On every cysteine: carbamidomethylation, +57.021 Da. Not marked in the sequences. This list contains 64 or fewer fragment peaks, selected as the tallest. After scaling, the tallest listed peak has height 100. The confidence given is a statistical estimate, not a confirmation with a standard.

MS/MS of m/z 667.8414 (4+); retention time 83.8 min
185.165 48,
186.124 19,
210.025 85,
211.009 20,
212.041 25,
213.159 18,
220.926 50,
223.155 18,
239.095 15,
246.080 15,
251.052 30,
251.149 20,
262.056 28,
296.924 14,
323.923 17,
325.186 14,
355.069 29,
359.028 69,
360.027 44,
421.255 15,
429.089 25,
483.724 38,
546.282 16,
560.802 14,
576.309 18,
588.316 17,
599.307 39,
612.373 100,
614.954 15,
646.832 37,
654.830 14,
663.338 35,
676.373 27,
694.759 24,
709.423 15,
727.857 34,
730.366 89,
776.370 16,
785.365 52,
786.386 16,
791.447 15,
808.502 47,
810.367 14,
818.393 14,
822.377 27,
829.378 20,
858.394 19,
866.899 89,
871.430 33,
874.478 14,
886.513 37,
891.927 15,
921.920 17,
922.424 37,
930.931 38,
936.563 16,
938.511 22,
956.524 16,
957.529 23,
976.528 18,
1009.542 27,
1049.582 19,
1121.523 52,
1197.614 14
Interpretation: KQLIEPVQYDEQGMAFSKSEGKR
Confidence: 99%
Intensity explained: 36%
Backbone bonds with an ion: 12 of 22
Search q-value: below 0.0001
Source protein: Small ribosomal subunit protein uS9m (MRPS9, P82933)
Taxon: Homo sapiens
Order not shown by the fragments: K1-E5, G13-M14, S17-K18, S19-R23
Ion assignments: y(5) = 576.309; y(7) +SK = 791.447; y(8) +F = 938.511; y(9) +A = 1009.542; y(11) +GM = 1197.614; y(11)(2+) = 599.307; y(12)(2+) +Q = 663.338; y(13)(2+) +E = 727.857; y(14)(2+) +D = 785.365; y(15)(2+) +Y = 866.899; y(16)(2+) +Q = 930.931; b(5) = 612.373; b(6) +P = 709.423; b(7) +V = 808.502; b(8) +Q = 936.563; y(12)-NH3(2+) = 654.830; y(14)-H2O(2+) = 776.370; y(15)-NH3(2+) = 858.394; y(16)-H2O(2+) = 921.920; y(16)-NH3(2+) = 922.424; internal PVQ = 325.186

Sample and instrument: Species listed for the study: Homo sapiens and Mus musculus. Digestion was done with trypsin. Measurements were performed with Q Exactive as the instrument.